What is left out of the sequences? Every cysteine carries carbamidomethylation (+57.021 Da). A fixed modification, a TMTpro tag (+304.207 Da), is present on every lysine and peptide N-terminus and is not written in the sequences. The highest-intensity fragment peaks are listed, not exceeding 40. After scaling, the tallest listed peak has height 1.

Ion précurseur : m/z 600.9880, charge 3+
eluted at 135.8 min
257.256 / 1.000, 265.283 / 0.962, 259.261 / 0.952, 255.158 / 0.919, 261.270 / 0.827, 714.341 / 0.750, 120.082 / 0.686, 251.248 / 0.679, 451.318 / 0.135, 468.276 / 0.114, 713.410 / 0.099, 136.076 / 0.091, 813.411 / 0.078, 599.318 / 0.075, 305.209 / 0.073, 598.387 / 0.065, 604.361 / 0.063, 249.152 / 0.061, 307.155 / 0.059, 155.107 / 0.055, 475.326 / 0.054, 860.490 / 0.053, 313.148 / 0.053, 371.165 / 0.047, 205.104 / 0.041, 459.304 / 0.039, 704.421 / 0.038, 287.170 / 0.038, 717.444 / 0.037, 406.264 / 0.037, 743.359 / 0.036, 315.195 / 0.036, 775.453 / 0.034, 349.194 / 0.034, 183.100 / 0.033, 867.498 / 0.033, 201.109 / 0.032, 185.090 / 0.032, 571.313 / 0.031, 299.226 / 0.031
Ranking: {"YMDVQFDFK": "99%"}
Modified residues: only the fixed ones
Precursor mass error: +0.5 ppm
Backbone bonds with an ion: 8 of 8
Order not fixed by the main ion series: none
Interpreted peaks: 120.082 is immonium F; 136.076 is immonium Y; 451.318 is y1; 468.276 is b1; 598.387 is y2; 599.318 is b2; 713.410 is y3; 714.341 is b3; 813.411 is b4; 860.490 is y4

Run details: The origin of the sample is Cricetulus griseus. The proteins underwent trypsin digestion. Measured on timsTOF Pro.